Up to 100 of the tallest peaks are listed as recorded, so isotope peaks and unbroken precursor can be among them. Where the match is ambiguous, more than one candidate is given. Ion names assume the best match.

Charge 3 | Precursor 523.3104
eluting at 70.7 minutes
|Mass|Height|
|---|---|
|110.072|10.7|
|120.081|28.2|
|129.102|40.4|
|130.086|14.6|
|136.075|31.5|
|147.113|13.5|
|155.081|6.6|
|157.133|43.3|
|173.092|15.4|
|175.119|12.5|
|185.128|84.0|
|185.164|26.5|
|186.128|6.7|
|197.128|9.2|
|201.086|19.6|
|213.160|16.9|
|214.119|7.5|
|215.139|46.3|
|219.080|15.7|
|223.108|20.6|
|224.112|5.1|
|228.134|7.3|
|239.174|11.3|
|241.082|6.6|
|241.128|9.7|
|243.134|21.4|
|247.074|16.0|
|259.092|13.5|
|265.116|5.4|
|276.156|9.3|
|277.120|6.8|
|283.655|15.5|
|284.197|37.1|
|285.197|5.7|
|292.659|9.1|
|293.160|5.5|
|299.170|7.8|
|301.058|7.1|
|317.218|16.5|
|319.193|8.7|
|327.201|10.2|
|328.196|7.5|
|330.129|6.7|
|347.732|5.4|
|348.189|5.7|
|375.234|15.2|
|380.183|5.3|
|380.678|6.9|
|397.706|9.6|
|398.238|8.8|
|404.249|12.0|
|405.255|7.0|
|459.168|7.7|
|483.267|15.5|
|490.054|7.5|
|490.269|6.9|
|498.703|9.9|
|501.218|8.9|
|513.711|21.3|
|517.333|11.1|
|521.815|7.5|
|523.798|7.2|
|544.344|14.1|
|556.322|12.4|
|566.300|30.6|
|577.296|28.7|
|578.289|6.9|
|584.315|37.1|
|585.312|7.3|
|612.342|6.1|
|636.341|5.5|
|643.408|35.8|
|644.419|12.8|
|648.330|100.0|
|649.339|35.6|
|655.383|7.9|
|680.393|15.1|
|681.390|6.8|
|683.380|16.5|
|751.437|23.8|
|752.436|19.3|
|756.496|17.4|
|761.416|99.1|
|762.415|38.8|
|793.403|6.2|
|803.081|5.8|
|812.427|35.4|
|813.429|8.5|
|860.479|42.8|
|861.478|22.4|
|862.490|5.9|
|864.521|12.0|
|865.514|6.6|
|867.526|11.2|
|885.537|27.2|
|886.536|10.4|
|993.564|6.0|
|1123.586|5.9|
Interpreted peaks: 147.113 = y1 +K, 317.218 = y3 +AV, 544.344 = y5 +NI, 643.408 = y6 +V, 756.496 = y7 +I, 885.537 = y8 +E, 483.267 = b4, 584.315 = b5 +T, 292.659 = b5(2+), 683.380 = b6 +V, 812.427 = b7 +E, 129.102 = y1-18, 130.086 = y1-17, 867.526 = y8-18, 241.128 = b2-17, 566.300 = b5-18, 283.655 = b5-18(2+), 397.706 = b7-18(2+), 556.322 = a5, 655.383 = a6, 284.197 = internal IAV, 299.170 = internal NIA, 327.201 = internal IVN, 398.238 = internal VNIA, 293.160 = b5(2+) 13C, 585.312 = b5 13C, 813.429 = b7 13C, 886.536 = y8 13C
Best hit: TRPQTVEIVNIAVK 99%
Molecular formula: C69H122N20O21 | Theoretical neutral mass: 1566.9093 Da | Backbone bonds with an ion: 8 of 13 | Organism: Bacillus atrophaeus | Measured neutral mass: 1566.909 Da | Residues whose order the peaks leave open: T1-Q4, N10-I11, A12-V13
Probably co-isolated: LEAEEEIAYIKEK/3 at m/z 522.28, with 243.134 = b2, 276.156 = y2, 404.249 = y3, 517.333 = y4, 680.393 = y5, 751.437 = y6, 864.521 = y7, 993.564 = y8

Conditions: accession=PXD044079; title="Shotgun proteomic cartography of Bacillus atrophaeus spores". In terms of species, the sample is from Bacillus atrophaeus ATCC 9372. Conditions of this sample: strain: ATCC 9372; material: spores; extract: SDS-PAGE single band, trypsin digest. The digesting enzyme was trypsin. Acquired on Q Exactive HF.